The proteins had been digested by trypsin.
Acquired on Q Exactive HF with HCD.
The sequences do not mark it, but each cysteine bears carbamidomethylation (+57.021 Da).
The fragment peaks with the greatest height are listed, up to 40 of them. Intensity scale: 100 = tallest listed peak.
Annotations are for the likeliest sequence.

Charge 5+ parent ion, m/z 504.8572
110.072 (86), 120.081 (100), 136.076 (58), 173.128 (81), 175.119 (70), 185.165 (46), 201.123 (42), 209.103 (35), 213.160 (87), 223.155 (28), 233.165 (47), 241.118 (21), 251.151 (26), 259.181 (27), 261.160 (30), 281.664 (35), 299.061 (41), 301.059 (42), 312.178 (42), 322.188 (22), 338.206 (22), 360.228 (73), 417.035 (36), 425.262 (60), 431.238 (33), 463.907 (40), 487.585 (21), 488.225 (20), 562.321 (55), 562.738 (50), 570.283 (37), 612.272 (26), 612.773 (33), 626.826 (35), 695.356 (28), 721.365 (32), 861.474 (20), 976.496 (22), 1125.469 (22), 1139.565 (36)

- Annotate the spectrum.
  175.12 y1, 312.18 y2, 425.26 y3, 562.32 y4, 281.66 y4 2+, 338.21 y5 2+, 861.47 y7, 431.24 y7 2+, 976.50 y8, 1139.57 y9, 570.28 y9 2+, 626.83 y10 2+, 695.36 y11 2+, 463.91 y11 3+, 487.59 y12 3+, 213.16 b2, 360.23 b3, 185.17 a2, 209.10 internal AH, 223.16 internal HI-CO, 233.17 internal LF-CO, 251.15 internal HI, 261.16 internal LF, 322.19 internal LAH, 110.07 immonium H, 120.08 immonium F, 136.08 immonium Y

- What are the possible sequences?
  VLFLEDDDLAHIYDGELHIHR (99%)

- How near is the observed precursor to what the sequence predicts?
  Using the theoretical m/z of 504.8562, one obtains an error of +2.0 ppm.

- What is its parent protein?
  Glutamine--fructose-6-phosphate aminotransferase [isomerizing] (GFA1, P14742), residues 304 to 324.